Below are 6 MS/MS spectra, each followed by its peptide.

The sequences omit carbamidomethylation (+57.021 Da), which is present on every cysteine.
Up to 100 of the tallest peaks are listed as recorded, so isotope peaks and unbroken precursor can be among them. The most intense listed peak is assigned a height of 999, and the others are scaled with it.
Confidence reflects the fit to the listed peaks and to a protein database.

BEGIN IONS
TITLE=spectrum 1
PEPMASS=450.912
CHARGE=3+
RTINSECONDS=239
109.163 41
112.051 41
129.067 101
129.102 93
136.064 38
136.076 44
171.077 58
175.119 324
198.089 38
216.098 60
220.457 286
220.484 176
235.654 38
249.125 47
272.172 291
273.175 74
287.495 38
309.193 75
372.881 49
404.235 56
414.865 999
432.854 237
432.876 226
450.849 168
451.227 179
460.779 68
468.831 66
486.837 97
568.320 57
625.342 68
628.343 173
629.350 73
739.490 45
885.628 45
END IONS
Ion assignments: immonium Y (136.076) | y1 (175.119) | b2-H2O (198.089) | b2 (216.098) | y6++ (404.235) | y7++ (460.779) | y9++ (568.320) | y10++ (625.342)
Possible peptides:
- TNNTIRYNAKR, probability 99%

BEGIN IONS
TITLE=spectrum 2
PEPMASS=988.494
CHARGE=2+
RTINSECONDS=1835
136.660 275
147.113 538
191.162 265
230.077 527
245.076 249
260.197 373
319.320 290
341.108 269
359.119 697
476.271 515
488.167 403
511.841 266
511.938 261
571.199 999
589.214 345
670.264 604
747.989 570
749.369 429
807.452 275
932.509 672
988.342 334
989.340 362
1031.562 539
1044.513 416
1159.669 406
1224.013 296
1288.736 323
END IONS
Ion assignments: y1 (147.113) | int(ND) (230.077) | int(DE) (245.076) | y2 (260.197) | b3-H2O (341.108) | b3 (359.119) | y4 (476.271) | b4 (488.167) | b5-H2O (571.199) | b5 (589.214) | b6-H2O (670.264) | y8 (932.509) | y9 (1031.562) | y10 (1159.669) | y11 (1288.736)
Possible peptides:
- (+42.01)-SNDETVEKVTQQVSELK, probability 99%

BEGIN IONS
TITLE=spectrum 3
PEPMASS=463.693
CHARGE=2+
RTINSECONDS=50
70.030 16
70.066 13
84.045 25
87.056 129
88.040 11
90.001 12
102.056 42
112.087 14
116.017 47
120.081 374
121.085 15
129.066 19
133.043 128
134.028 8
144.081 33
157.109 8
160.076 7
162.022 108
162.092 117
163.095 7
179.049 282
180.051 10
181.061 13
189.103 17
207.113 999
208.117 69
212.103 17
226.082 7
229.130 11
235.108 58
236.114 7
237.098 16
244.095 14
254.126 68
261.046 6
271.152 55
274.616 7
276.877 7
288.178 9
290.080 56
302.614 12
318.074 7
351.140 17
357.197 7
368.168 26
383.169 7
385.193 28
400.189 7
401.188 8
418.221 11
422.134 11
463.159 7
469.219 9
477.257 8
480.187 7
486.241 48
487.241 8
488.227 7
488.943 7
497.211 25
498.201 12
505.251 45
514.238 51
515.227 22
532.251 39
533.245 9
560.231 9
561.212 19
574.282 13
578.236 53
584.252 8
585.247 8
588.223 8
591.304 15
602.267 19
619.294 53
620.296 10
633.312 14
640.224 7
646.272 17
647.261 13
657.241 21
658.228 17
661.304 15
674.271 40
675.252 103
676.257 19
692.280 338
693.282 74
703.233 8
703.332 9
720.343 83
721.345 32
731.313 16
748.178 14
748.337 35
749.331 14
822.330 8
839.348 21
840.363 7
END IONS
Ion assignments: immonium E-H2O (84.045) | immonium N (87.056) | immonium E (102.056) | immonium R-NH3 (112.087) | immonium F (120.081) | immonium F isotope (121.085) | immonium C(cam) (133.043) | y1 (179.049) | y1 isotope (180.051) | a2 (207.113) | a2 isotope (208.117) | int(NE-H2O) (226.082) | b2 (235.108) | b2 isotope (236.114) | int(NE) (244.095) | int(NR) (271.152) | y2-H2O (290.080) | int(NRN) (385.193) | int(FNR) (418.221) | y3 (422.134) | a4 (477.257) | b4-NH3 (488.227) | b4 (505.251) | int(NRNE) (514.238) | y4-H2O (560.231) | y4-NH3 (561.212) | y4 (578.236) | a5 (591.304) | b5-NH3 (602.267) | b5 (619.294) | b5 isotope (620.296) | y5-H2O (674.271) | y5-NH3 (675.252) | y5-NH3 isotope (676.257) | y5 (692.280) | y5 isotope (693.282) | a6 (720.343) | a6 isotope (721.345) | b6-NH3 (731.313) | b6 (748.337) | y6 (839.348)
Possible peptides:
- SFNRNEC, probability 99%

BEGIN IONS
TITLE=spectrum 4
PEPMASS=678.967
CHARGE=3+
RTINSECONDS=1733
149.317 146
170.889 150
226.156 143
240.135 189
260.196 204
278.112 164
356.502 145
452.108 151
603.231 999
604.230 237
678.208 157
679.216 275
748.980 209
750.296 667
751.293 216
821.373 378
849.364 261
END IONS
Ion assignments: y2 (260.196) | int(YN) (278.112) | b5 (603.231) | b5 isotope (604.230) | b6 (750.296) | b6 isotope (751.293) | a7 (821.373) | b7 (849.364)
Possible peptides:
- RCGNDFVYNEEDFEKL, probability 90%

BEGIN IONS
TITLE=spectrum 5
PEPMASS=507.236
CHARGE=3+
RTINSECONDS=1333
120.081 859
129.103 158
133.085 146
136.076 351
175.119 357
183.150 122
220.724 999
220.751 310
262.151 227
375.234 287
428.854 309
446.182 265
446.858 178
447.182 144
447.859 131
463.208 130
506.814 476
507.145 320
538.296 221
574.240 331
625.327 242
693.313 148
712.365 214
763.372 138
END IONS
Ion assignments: immonium F (120.081) | immonium Y (136.076) | y1 (175.119) | y2 (262.151) | y3 (375.234) | b3 (446.182) | b3 isotope (447.182) | y4 (538.296) | b4 (574.240) | y5 (625.327) | y6 (712.365)
Possible peptides:
- (+42.01)-SCRQFSSSYLSR, probability 99%

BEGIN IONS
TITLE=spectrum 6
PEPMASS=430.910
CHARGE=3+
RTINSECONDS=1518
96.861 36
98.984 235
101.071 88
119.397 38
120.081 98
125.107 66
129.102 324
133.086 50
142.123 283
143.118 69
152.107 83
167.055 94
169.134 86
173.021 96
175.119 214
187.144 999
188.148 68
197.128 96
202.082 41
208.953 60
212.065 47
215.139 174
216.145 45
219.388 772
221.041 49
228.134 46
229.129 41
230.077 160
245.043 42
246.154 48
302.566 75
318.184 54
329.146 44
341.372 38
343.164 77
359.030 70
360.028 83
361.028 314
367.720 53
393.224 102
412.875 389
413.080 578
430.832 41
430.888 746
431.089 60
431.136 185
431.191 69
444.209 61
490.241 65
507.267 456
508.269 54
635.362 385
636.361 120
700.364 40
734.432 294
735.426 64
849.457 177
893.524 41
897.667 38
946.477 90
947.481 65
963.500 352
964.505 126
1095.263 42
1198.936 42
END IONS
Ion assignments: immonium F (120.081) | y1 (175.119) | a2 (187.144) | a2 isotope (188.148) | b2-H2O (197.128) | int(ND-CO) (202.082) | b2 (215.139) | int(IN) (228.134) | y2-NH3 (229.129) | int(ND) (230.077) | y2 (246.154) | y5++ (318.184) | int(NDV) (329.146) | int(IND) (343.164) | y6++ (367.720) | y3 (393.224) | int(TIND) (444.209) | y4-NH3 (490.241) | y4 (507.267) | y4 isotope (508.269) | y5 (635.362) | y5 isotope (636.361) | y6 (734.432) | y7 (849.457) | y8-NH3 (946.477) | y8-NH3 isotope (947.481) | y8 (963.500) | y8 isotope (964.505)
Possible peptides:
- LTINDVKNFAR, probability 99%

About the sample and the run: The sample analysed here came from Saccharomyces cerevisiae. Experimental condition: strain: BY4741; material: anti-HA immunoprecipitate of cell lysate; genotype: wild type; treatment: anti-HA immunoprecipitation; medium: YPD; extract: in-gel tryptic digest. The protease here was trypsin. Spectra were recorded on Q Exactive HF using HCD fragmentation.